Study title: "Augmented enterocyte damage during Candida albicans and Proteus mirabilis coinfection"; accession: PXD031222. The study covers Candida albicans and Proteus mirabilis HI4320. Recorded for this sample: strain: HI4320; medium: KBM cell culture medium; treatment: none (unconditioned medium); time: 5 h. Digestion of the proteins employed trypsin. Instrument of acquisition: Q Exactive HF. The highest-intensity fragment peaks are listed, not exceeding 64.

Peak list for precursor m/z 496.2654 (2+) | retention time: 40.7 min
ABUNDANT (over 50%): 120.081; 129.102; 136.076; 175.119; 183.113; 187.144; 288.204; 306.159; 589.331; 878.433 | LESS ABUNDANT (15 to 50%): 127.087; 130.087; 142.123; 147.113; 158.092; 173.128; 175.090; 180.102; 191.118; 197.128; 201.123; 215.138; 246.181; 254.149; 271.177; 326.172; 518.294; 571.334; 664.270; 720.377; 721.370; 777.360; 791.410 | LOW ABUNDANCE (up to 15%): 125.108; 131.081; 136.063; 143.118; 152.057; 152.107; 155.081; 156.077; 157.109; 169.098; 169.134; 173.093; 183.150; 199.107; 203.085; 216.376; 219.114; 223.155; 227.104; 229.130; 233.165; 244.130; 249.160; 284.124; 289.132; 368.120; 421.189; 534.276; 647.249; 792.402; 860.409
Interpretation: LSAMATELR - high
Modifications: none
Chemical formula: C41H74N12O14S
Theoretical neutral mass: 990.5168 Da
Cleavages seen: 7 of 8
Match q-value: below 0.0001
Observed mass: 990.516 Da
Order taken from the database: T6-E7
Ion assignments: y(1)-H2O = 157.109, y(1)-NH3 = 158.092, a(2) = 173.128, y(1) = 175.119, b(2)-H2O = 183.113, b(2) = 201.123, b(3)-H2O = 254.149, y(2)-NH3 = 271.177, y(2) = 288.204, y(4) = 518.294, y(5) = 589.331, y(6) = 720.377, y(7) = 791.410, y(8) = 878.433